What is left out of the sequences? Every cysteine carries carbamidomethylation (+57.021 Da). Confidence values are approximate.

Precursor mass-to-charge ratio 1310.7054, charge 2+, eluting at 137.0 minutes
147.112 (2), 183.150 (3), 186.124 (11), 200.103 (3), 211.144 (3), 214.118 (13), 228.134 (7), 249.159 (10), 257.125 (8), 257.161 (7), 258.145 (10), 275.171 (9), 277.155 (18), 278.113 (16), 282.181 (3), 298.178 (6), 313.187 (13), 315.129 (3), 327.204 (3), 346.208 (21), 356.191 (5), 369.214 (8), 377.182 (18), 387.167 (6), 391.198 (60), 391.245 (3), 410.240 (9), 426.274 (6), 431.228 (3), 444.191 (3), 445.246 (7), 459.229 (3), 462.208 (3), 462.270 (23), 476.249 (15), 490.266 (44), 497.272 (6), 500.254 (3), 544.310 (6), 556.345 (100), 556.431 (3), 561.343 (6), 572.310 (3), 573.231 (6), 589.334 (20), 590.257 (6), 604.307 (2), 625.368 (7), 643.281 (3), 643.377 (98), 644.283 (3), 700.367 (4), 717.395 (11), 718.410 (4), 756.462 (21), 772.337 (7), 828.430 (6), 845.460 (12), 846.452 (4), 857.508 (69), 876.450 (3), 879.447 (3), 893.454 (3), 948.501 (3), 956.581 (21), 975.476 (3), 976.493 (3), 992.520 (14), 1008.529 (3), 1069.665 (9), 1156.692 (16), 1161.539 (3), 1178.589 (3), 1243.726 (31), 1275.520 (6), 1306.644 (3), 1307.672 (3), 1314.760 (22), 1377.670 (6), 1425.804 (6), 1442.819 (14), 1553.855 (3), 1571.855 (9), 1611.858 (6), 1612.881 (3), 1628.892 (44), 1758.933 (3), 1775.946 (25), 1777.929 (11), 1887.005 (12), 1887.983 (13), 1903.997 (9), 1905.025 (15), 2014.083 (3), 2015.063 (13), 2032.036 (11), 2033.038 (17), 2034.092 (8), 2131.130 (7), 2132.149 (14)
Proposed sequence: IYNVVQQFGEQASSLVTLSPLAQK (near certain)
Modified residues: none; Precursor mass error: +2.1 ppm; Matched intensity: 83%; Bonds covered: 21 of 23; From protein: Pilus assembly protein (B9G79_17715, A0A1Z3NCW1); Protein positions: 164-187; Measured neutral mass: 2619.396 Da; Order not shown by the fragments: I1-Y2, P20-L21
Assignments: y1 at 147.112; int(PL-CO) at 183.150; int(NV-CO) at 186.124; int(QA) at 200.103; int(PL) at 211.144; int(NV) at 214.118; int(VQ) at 228.134; a2 at 249.159; int(QQ) at 257.125; y2-H2O at 257.161; y2-NH3 at 258.145; y2 at 275.171; b2 at 277.155; int(YN) at 278.113; int(PLA) at 282.181; int(LSP) at 298.178; int(NVV) at 313.187; int(GEQ) at 315.129; int(VVQ) at 327.204; y3 at 346.208; int(VQQ) at 356.191; int(SPLA) at 369.214; int(YNV) at 377.182; b3 at 391.198; int(PLAQ) at 410.240; a4 at 462.270; int(YNVV) at 476.249; b4 at 490.266; y5 at 556.345; a5 at 561.343; b5-NH3 at 572.310; b5 at 589.334; y6-H2O at 625.368; y6 at 643.377; b6-NH3 at 700.367; b6 at 717.395; y7 at 756.462; b7-NH3 at 828.430; b7 at 845.460; y8 at 857.508; y9 at 956.581; b8 at 992.520; y10 at 1069.665; y11 at 1156.692; b10 at 1178.589; y12 at 1243.726; b11 at 1306.644; y13 at 1314.760; b12 at 1377.670; y14-NH3 at 1425.804; y14 at 1442.819; y15-H2O at 1553.855; y15 at 1571.855; y16-NH3 at 1611.858; y16 at 1628.892; y17-NH3 at 1758.933; y17 at 1775.946; y18 at 1903.997; y19-NH3 at 2015.063; y20 at 2131.130; y20 13C at 2132.149

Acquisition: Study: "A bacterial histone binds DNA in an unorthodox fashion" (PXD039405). Experimental condition: organism: Bdellovibrio bacteriovorus; material: cells; extract: whole cell extract; method: Q Exactive, HCD, 120 min gradient. Cleavage enzyme: trypsin. Fragmentation method: HCD.